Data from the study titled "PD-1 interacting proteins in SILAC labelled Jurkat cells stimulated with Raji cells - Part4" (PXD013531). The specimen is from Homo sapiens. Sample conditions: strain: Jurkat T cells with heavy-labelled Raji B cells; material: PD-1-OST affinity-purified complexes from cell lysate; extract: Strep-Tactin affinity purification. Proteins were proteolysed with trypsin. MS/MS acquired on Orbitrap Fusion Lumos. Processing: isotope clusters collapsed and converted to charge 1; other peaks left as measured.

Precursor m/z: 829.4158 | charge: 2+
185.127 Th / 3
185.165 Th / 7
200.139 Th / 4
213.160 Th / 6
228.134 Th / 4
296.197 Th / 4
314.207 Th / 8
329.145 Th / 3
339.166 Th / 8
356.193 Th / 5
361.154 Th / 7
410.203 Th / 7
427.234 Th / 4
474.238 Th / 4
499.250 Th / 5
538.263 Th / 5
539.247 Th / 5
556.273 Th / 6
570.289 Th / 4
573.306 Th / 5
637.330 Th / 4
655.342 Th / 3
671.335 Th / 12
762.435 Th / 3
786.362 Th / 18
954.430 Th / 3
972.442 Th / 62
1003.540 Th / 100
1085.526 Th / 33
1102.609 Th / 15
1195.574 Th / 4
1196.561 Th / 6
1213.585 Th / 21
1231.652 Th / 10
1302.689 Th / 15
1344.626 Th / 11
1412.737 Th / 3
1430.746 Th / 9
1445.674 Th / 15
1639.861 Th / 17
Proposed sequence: LVTMQIWDTAGQER[+10.0083]
Confidence in the match: 0.99
Next best: nothing close
Explained intensity: 50%; Bonds covered: 10 of 13; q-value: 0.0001; Protein: Ras-related protein Rab-7a (RAB7A, P51149); Measured neutral mass: 1656.817 Da
Interpreted peaks:
185.127 Th / 3 y1+
185.165 Th / 7 a2+
200.139 Th / 4 unknown
213.160 Th / 6 b2+
228.134 Th / 4 unknown
296.197 Th / 4 b3-H2O+
314.207 Th / 8 b3+
329.145 Th / 3 unknown
339.166 Th / 8 unknown
356.193 Th / 5 unknown
361.154 Th / 7 internal TMQ
410.203 Th / 7 unknown
427.234 Th / 4 b4-H2O+
474.238 Th / 4 internal TMQI
499.250 Th / 5 y4+
538.263 Th / 5 unknown
539.247 Th / 5 unknown
556.273 Th / 6 unknown
570.289 Th / 4 y5+
573.306 Th / 5 b5+
637.330 Th / 4 unknown
655.342 Th / 3 unknown
671.335 Th / 12 y6+
762.435 Th / 3 unknown
786.362 Th / 18 y7+
954.430 Th / 3 y8-H2O+
972.442 Th / 62 y8+
1003.540 Th / 100 unknown
1085.526 Th / 33 y9+
1102.609 Th / 15 unknown
1195.574 Th / 4 y10-H2O+
1196.561 Th / 6 y10-NH3+
1213.585 Th / 21 y10+
1231.652 Th / 10 unknown
1302.689 Th / 15 unknown
1344.626 Th / 11 unknown
1412.737 Th / 3 unknown
1430.746 Th / 9 unknown
1445.674 Th / 15 y12+
1639.861 Th / 17 unknown